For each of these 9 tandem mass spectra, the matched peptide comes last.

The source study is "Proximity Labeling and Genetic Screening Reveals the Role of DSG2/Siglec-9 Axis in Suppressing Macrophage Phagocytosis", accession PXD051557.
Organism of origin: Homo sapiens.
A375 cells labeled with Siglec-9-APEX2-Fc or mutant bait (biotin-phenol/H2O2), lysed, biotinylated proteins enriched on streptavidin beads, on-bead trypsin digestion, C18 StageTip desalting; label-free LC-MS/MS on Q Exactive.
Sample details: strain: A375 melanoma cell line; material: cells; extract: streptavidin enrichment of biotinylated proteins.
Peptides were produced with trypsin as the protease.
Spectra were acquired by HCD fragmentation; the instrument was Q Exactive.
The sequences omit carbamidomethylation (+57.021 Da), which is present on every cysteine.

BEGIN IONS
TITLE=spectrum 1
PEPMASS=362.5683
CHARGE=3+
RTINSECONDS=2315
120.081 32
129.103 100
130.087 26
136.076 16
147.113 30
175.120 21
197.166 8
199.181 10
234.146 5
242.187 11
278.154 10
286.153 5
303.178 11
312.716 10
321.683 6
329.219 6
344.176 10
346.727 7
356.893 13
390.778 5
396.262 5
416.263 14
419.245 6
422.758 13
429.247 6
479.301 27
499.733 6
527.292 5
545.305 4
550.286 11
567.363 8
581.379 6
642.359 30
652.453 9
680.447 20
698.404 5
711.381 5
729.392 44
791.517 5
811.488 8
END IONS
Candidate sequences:
#1 KLTRPLVMK 0.99
Calculated mass: 1084.6791 Da
Species: Homo sapiens
Order taken from the database: T3-V7
What each peak is: y1-H2O at 129.103; y1 at 147.113; y8(2+) at 479.301; y1-NH3 at 130.087; y7(2+) at 422.758; prec-NH3(3+) at 356.893; b2 at 242.187; y2 at 278.154; b6-NH3(2+) at 346.727; b7-NH3(2+) at 396.262; b7-NH3 at 791.517

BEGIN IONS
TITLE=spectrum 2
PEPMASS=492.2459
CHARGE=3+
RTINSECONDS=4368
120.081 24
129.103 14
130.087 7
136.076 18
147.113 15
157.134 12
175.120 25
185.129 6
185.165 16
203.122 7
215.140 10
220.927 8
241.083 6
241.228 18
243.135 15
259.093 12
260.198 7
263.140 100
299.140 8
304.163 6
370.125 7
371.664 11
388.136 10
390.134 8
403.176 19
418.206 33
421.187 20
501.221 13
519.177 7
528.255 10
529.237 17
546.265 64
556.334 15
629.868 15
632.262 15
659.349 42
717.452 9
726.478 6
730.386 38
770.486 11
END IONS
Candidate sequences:
#1 IEEEMLALQNER 0.99
Calculated mass: 1473.7133 Da
Species: Homo sapiens
Order taken from the database: I1-E2
What each peak is: y4 at 546.265; y5 at 659.349; y6 at 730.386; y3 at 418.206; y1 at 175.120; y4-NH3 at 529.237; b5 at 632.262; b2 at 243.135; b4 at 501.221; int LA-CO at 157.134; int EE at 259.093; int EEE at 388.136; y4-H2O at 528.255; a2 at 215.140; int EEM at 390.134; int EEEM at 519.177; int EEE-H2O at 370.125; int EE-H2O at 241.083; int LA at 185.129; y2 at 304.163

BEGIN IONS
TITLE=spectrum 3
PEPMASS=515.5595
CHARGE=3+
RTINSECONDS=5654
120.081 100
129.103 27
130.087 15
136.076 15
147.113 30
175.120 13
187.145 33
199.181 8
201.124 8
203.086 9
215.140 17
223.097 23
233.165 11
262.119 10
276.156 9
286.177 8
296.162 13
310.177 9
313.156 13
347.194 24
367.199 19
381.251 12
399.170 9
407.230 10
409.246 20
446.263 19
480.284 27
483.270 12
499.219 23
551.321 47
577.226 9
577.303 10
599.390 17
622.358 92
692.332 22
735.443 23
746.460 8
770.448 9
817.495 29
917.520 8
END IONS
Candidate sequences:
#1 FNADEFEDMVAEK 0.99
Calculated mass: 1543.6501 Da
Species: Homo sapiens
Order taken from the database: F1-N2, A3-E5, F6-E7
What each peak is: imm F at 120.081; y1 at 147.113; y1-H2O at 129.103; y3 at 347.194; y6 at 692.332; y4 at 446.263; y1-NH3 at 130.087; b2 at 262.119; y5 at 577.303; y2 at 276.156; b5 at 577.226

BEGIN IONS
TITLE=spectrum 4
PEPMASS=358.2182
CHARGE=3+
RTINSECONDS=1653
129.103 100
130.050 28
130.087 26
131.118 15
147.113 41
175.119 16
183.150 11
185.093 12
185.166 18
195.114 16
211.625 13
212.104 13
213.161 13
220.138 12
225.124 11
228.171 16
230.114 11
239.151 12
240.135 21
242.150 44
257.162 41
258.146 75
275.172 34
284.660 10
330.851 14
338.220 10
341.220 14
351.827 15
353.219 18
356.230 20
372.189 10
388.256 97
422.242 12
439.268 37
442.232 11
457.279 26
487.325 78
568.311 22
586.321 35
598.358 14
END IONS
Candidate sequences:
#1 KVQTEVLQK 0.99
Calculated mass: 1071.6288 Da
Species: Homo sapiens
Order taken from the database: K1-V2
What each peak is: y1-H2O at 129.103; y3 at 388.256; y4 at 487.325; y2-NH3 at 258.146; int LQ at 242.150; y1 at 147.113; y2-H2O at 257.162; b4-H2O at 439.268; b5 at 586.321; y2 at 275.172; b4 at 457.279; y1-NH3 at 130.087; b5-H2O at 568.311; b3 at 356.230; int VL-CO at 185.166; b2 at 228.171; y5-H2O at 598.358; int VLQ at 341.220; int VL at 213.161; int QT-H2O at 212.104; b4-H2O(2+) at 220.138; int QT at 230.114; b3-H2O at 338.220; b5-H2O(2+) at 284.660

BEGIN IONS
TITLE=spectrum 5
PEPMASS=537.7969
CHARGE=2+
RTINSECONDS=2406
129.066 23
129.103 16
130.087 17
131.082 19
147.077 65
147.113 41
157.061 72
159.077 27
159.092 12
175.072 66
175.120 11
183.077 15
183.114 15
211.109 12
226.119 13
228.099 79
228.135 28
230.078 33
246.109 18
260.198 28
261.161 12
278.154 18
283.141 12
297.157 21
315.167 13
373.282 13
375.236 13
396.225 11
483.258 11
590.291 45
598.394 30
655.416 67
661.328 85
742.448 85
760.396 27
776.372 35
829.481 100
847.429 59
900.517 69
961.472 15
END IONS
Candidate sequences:
#1 SSASSGPQILK 0.99
Calculated mass: 1073.5717 Da
Species: Homo sapiens
Order taken from the database: P7-Q8
What each peak is: y8 at 829.481; y7 at 742.448; b3-H2O at 228.099; b2-H2O at 157.061; y9 at 900.517; y6 at 655.416; b2 at 175.072; a2 at 147.077; y1 at 147.113; y5 at 598.394; y2 at 260.198; int SA at 159.077; int SA-CO at 131.082; b3 at 246.109; y1-NH3 at 130.087; y1-H2O at 129.103; y3 at 373.282; int PQ at 226.119; int GPQ at 283.141; int GPQI at 396.225

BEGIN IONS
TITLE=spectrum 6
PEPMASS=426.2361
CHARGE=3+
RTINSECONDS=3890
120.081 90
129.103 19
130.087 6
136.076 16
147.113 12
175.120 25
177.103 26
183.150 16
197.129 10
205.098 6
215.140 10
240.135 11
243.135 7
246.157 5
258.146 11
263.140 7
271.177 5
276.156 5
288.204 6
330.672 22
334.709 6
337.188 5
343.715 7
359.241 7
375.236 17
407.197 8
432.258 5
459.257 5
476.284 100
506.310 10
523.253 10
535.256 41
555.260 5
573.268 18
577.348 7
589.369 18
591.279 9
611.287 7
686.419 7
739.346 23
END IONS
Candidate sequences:
#1 EKEGFPITSLR 0.99
Calculated mass: 1275.6823 Da
Order taken from the database: E1-K2, E3-F5
What each peak is: y4 at 476.284; imm F at 120.081; int GF-CO at 177.103; y1 at 175.120; y5 at 589.369; b5-H2O at 573.268; y3 at 375.236; b2-H2O at 240.135; b2 at 258.146; int IT at 215.140; int IT-H2O at 197.129; b5 at 591.279; y6 at 686.419; y6(2+) at 343.715; y6-H2O(2+) at 334.709; y2 at 288.204; int GF at 205.098; y2-NH3 at 271.177; y4-NH3 at 459.257

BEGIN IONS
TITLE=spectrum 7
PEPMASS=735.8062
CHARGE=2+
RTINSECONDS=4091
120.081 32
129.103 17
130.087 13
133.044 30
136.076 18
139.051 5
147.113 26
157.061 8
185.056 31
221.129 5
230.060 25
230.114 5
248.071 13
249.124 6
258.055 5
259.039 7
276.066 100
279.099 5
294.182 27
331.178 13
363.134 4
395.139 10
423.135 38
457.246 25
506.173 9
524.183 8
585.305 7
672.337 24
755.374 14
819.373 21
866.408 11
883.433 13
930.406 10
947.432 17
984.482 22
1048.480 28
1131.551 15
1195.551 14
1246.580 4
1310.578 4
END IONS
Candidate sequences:
#1 CDFTQM(ox)SQYFK 0.99
Calculated mass: 1469.5955 Da
Species: Homo sapiens
Order taken from the database: none
What each peak is: b2 at 276.066; b3 at 423.135; imm F at 120.081; a1 at 133.044; y8 at 1048.480; y2 at 294.182; y1 at 147.113; y3 at 457.246; y5 at 672.337; y8-CH4SO at 984.482; y6 at 819.373; imm Y at 136.076; y7 at 947.432; y1-H2O at 129.103; y9-CH4SO at 1131.551; y6-CH4SO at 755.374; y9 at 1195.551; a2 at 248.071; y1-NH3 at 130.087; y7-CH4SO at 883.433; y7-NH3 at 930.406; a3 at 395.139; b4-H2O at 506.173; b4 at 524.183; y4 at 585.305; int FT at 249.124; b2-H2O at 258.055; int TQ at 230.114; int FT-CO at 221.129; int QM(ox)S at 363.134; y10-CH4SO at 1246.580; y10 at 1310.578

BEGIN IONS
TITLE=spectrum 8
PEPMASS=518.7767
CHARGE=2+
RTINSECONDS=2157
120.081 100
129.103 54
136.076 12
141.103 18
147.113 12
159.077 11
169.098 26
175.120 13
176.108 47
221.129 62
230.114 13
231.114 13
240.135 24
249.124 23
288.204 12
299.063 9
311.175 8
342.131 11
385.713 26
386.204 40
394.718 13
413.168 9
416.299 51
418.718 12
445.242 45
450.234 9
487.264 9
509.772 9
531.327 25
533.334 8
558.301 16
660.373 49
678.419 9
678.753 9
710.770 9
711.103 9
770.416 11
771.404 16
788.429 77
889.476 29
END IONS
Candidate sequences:
#1 FTQEDLRK 0.99
Calculated mass: 1035.5349 Da
Species: Homo sapiens
Order taken from the database: L6-R7
What each peak is: imm F at 120.081; y6 at 788.429; a2 at 221.129; y1-H2O at 129.103; y3 at 416.299; y5 at 660.373; y7(2+) at 445.242; y6-NH3(2+) at 386.204; y7 at 889.476; y6-H2O(2+) at 385.713; y4 at 531.327; b2 at 249.124; y6-NH3 at 771.404; b2-H2O at 231.114; y6(2+) at 394.718; int TQ at 230.114; y1 at 147.113; y6-H2O at 770.416; prec-H2O(2+) at 509.772

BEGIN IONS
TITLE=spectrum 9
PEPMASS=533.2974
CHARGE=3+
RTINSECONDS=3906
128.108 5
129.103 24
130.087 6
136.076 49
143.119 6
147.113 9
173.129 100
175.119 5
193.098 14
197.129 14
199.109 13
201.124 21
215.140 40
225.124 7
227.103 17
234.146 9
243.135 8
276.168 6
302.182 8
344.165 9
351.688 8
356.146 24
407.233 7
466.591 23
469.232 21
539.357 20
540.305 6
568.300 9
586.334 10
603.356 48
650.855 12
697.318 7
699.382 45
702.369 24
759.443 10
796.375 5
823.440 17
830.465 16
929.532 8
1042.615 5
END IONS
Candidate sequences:
#1 TVPEELVKPEELSK 0.99
Calculated mass: 1596.8611 Da
Species: Homo sapiens
Order taken from the database: T1-V2, P9-L12
What each peak is: a2 at 173.129; y12(2+) at 699.382; y1-H2O at 129.103; y6 at 702.369; int PEE at 356.146; y12(3+) at 466.591; b2 at 201.124; int PEEL at 469.232; y7 at 830.465; y11(2+) at 650.855; y10(2+) at 586.334; y1 at 147.113; int PEELV at 568.300; y2 at 234.146; y8 at 929.532; y6(2+) at 351.688; y1-NH3 at 130.087; y9 at 1042.615